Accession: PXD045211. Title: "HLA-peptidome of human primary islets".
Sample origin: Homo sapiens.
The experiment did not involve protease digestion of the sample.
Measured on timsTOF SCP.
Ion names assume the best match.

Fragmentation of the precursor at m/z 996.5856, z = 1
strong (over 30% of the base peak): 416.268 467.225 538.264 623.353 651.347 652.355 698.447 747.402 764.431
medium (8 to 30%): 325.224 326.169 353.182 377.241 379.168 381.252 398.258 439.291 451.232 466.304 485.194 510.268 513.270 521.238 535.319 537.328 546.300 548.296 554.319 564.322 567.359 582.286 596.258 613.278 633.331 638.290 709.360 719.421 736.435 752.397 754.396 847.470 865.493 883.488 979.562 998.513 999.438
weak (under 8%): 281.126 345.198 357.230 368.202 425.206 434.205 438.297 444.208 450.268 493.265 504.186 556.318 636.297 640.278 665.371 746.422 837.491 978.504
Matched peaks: 698.447 (y7) | 467.225 (b5) | 538.264 (b6) | 651.347 (b7) | 764.431 (b8) | 521.238 (b6-NH3) | 633.331 (b7-H2O) | 746.422 (b8-H2O) | 747.402 (b8-NH3) | 847.470 (b9-H2O) | 510.268 (a6) | 623.353 (a7) | 736.435 (a8) | 451.232 (int PNPAA) | 466.304 (int PAALL) | 564.322 (int PNPAAL) | 567.359 (int PAALLT)
Hits:
* SPNPAALLTL [99%]
Chemical formula: C45H77N11O14 | Calculated monoisotopic mass: 995.5651 Da | Error: +13.2 ppm | Bond coverage: 5 of 9 | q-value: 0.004